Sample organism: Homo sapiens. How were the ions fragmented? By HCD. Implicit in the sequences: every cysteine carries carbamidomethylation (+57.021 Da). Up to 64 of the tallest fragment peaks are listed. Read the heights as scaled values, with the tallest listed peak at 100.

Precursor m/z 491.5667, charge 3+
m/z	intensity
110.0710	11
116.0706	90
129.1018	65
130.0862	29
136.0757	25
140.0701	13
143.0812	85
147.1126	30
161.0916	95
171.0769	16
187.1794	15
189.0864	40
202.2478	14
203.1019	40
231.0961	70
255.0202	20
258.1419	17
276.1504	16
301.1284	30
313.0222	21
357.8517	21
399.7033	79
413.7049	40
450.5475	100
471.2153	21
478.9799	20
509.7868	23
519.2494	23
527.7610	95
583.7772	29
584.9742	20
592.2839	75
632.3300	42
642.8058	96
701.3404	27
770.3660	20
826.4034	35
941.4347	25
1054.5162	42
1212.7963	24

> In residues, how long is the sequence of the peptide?
A total of 13 residues.

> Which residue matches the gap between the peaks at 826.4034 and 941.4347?
A difference of 115.0313 is observed; it matches aspartate (D), residue mass 115.0269.

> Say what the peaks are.
147.1126	y1+ +K
632.3300	y5+
826.4034	y7+ +GH
413.7049	y7++
941.4347	y8+ +D
471.2153	y8++
1054.5162	y9+ +L
527.7610	y9++
592.2839	y10++ +E
642.8058	y11++ +T
189.0864	b2+ +ST
129.1018	y1-H2O+
130.0862	y1-NH3+
258.1419	y2-H2O+
519.2494	y9-NH3++
171.0769	b2-H2O+
161.0916	a2+
203.1019	int. TT
231.0961	int. TE
110.0710	Imm-H

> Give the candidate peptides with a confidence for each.
* STTELDGHQEVEK (99%)

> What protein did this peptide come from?
NudC domain-containing protein 3 (NUDCD3, Q8IVD9), residues 120 to 132.